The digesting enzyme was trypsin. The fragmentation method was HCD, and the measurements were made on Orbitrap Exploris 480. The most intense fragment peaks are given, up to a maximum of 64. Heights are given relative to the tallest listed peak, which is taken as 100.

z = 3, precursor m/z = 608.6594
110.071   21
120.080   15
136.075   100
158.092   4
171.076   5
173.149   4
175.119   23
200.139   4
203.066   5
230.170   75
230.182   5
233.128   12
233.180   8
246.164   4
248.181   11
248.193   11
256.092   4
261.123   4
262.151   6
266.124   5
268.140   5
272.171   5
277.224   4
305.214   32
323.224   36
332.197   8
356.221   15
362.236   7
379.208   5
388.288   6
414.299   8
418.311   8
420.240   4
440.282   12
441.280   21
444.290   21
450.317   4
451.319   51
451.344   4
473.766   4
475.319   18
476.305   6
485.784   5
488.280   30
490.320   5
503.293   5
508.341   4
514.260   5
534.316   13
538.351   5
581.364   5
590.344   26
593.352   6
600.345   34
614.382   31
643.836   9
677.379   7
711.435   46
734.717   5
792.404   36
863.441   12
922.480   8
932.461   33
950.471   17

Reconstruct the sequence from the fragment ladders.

Precursor m/z = 608.6594, charge = 3+, neutral mass = 1822.956 Da.

With water plus a proton (19.018) as the starting point, the y ladder from the C-terminus reads:
y1 451.319: +432.301 = K(+304.21)
y2 614.382: +163.063 = Y
y3 711.435: +97.053 = P
MH+ exceeds the last y ion by 1112.53, corresponding to a gap, not read here

b series from the N-terminal end, starting value H+ (1.007):
b1 362.236: +361.229 = G with the terminal +304.21
b2 475.319: +113.083 = L/I
b3 590.344: +115.025 = D
b4 677.379: +87.035 = S
b5 792.404: +115.025 = D
b6 863.441: +71.037 = A
b7 950.471: +87.030 = S

The complement of y 711.435 lies 163.06 from b 950.471: Y

The matched peptide reads (tmtpro)-GIDSDASYPYK(tmtpro) and has a calculated mass of 1822.960 Da. The ladders do not distinguish L from I.

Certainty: near certain, 99%
Labelled peaks:
451.319  y1
614.382  y2
711.435  y3
356.221  y3^2
362.236  b1
475.319  b2
590.344  b3
677.379  b4
792.404  b5
863.441  b6
950.471  b7
932.461  b7-H2O
922.480  a7
203.066  int DS
233.128  int YP-CO
261.123  int YP
136.075  Imm-Y
305.214  tag ion